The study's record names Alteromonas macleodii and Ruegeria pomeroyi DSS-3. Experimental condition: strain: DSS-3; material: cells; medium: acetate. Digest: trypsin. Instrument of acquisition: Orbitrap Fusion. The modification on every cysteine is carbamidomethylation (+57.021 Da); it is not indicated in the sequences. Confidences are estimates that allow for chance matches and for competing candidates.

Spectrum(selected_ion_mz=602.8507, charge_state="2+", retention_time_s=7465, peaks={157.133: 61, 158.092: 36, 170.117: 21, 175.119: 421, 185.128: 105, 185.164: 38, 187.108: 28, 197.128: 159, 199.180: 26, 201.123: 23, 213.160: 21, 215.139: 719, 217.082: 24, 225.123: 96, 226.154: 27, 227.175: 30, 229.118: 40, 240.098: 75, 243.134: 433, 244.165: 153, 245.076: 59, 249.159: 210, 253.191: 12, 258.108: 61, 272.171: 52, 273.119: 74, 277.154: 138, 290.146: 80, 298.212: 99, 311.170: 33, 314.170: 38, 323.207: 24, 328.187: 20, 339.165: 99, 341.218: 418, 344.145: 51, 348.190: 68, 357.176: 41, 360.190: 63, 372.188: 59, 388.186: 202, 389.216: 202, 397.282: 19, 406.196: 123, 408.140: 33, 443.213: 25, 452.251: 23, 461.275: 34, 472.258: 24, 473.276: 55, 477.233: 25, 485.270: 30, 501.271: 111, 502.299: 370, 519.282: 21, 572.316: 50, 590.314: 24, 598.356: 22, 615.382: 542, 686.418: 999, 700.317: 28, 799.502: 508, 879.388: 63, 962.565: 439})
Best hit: ELYLALLVDR
Confidence: 0.99
Other possibilities: -
Mods: none | Molecular formula: C56H93N13O16 | Calculated mass: 1203.6863 Da | Explained intensity: 78% | Cleavages seen: 8 of 9 | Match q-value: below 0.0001 | Protein match: Succinate--CoA ligase [ADP-forming] subunit beta (sucC, Q5LXC4) | Position in protein: 117-126 | Protein's organism: Ruegeria pomeroyi | Observed mass: 1203.687 Da | Order taken from the database: E1-L2
Explained peaks: 157.133 [LA-CO internal] | 158.092 [y1-NH3] | 175.119 [y1] | 185.128 [LA internal] | 185.164 [LV-CO internal] | 199.180 [LL-CO internal] | 213.160 [LV internal] | 215.139 [a2] | 225.123 [b2-H2O] | 227.175 [LL internal] | 243.134 [b2] | 249.159 [LY-CO internal] | 273.119 [y2-NH3] | 277.154 [LY internal] | 290.146 [y2] | 298.212 [LAL internal] | 328.187 [LVD internal] | 348.190 [YLA internal] | 372.188 [y3-NH3] | 388.186 [b3-H2O] | 389.216 [y3] | 397.282 [ALLV internal] | 406.196 [b3] | 461.275 [LYLA internal] | 473.276 [y8-NH3²⁺] | 485.270 [y4-NH3] | 501.271 [b4-H2O] | 502.299 [y4] | 519.282 [b4] | 590.314 [b5] | 598.356 [y5-NH3] | 615.382 [y5] | 686.418 [y6] | 799.502 [y7] | 962.565 [y8]
Further peaks fit a co-eluting peptide: EQVIDDLIDEYMPPK, charge 3, m/z 602.29; its peaks: 244.165 [y2] | 258.108 [b2] | 341.218 [y3] | 357.176 [b3] | 472.258 [y4] | 700.317 [b6] | 879.388 [y7]